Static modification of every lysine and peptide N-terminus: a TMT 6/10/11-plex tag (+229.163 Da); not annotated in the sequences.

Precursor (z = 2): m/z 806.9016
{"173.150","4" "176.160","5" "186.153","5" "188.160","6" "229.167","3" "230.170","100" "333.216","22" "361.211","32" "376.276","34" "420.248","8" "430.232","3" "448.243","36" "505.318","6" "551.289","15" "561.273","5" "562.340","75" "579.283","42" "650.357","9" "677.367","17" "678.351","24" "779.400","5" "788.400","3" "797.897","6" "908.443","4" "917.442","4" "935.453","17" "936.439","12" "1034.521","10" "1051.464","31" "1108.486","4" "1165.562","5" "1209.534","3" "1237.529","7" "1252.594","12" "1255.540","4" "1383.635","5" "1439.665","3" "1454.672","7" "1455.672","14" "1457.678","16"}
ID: MSMVEEDGEK
Assignment confidence: 0.99
Mods: only the fixed ones
Formula: C61[13C]8H115N13[15N]2O24S2
Monoisotopic mass: 1611.7890 Da
Cleavages seen: 8 of 9
Protein: Glycogen phosphorylase (Glyp, Q9XTL9)
Observed mass: 1611.789 Da
Order not fixed by the main ion series: none
Interpreted peaks: 376.276 = y1 +K; 505.318 = y2 +E; 562.340 = y3 +G; 677.367 = y4 +D; 935.453 = y6 +EE; 1034.521 = y7 +V; 1165.562 = y8 +M; 1252.594 = y9 +S; 361.211 = b1 +M; 448.243 = b2 +S; 579.283 = b3 +M; 678.351 = b4 +V; 936.439 = b6 +EE; 1051.464 = b7 +D; 1108.486 = b8 +G; 1237.529 = b9 +E; 788.400 = y5-H2O; 917.442 = y6-H2O; 430.232 = b2-H2O; 561.273 = b3-H2O; 333.216 = a1; 420.248 = a2; 551.289 = a3; 650.357 = a4; 908.443 = a6; 1209.534 = a9; 797.897 = parent-H2O++; 230.170 = whole tag

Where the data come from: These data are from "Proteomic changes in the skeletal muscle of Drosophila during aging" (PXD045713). The biological material was derived from Drosophila melanogaster. Sample conditions: run type: fraction series; strain: w1118; material: thorax (skeletal muscle), male; mixed conditions: age 1 week and 8 weeks; fraction: 6. The enzyme used for digestion was trypsin. The instrument in this experiment was Orbitrap Fusion; ions were fragmented by HCD.